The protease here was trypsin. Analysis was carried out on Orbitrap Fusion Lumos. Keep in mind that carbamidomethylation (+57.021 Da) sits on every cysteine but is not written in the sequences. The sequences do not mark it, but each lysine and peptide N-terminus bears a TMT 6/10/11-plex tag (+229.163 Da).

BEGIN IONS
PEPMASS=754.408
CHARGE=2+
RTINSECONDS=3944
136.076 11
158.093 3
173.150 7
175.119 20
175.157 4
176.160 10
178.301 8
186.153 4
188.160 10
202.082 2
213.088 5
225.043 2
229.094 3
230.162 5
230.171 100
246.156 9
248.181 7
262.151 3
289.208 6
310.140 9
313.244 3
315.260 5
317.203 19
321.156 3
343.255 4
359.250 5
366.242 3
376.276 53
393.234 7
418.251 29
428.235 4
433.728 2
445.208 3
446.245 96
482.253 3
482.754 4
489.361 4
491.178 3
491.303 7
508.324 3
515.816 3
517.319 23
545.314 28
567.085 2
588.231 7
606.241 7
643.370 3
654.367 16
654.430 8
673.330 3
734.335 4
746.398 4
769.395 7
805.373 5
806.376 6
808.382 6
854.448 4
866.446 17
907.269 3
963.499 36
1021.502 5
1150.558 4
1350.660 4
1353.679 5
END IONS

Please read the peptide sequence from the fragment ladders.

Precursor m/z = 754.408, charge = 2+, neutral mass = 1506.801 Da.

y ladder (C-terminus first), start = water + proton (19.018):
y1 376.276: +357.258 = K(+229.16)
y2 491.303: +115.027 = D
y3 654.367: +163.064 = Y
y4 769.395: +115.028 = D
y5 866.446: +97.051 = P
y6 963.499: +97.053 = P
From the last y ion to the intact peptide (MH+): 544.31 = residues not identified by this step

In the b series, reading runs from the N-terminus and begins at a proton (1.007):
b1 317.203: +316.196 = S with the terminal +229.16
b2 446.245: +129.042 = E
b3 545.314: +99.069 = V
b 854.448: +309.134 = residues not identified by this step
Last b ion to whole peptide (MH+, less water): 635.35 = residues not identified by this step

Peptide matched to the spectrum: SEVPPDYDK, computed mass 1506.797 Da.

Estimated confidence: 0.99
Peak assignments:
mz,ion
136.076,immonium Y
213.088,PD internal
230.171,cleaved tag
289.208,a1
310.140,PPD internal
317.203,b1
359.250,y1-NH3
376.276,y1
418.251,a2
428.235,b2-H2O
433.728,y5++
446.245,b2
482.253,y6++
491.178,PDYD internal
491.303,y2
517.319,a3
545.314,b3
588.231,PPDYD internal
654.367,y3
769.395,y4
854.448,b6
866.446,y5
963.499,y6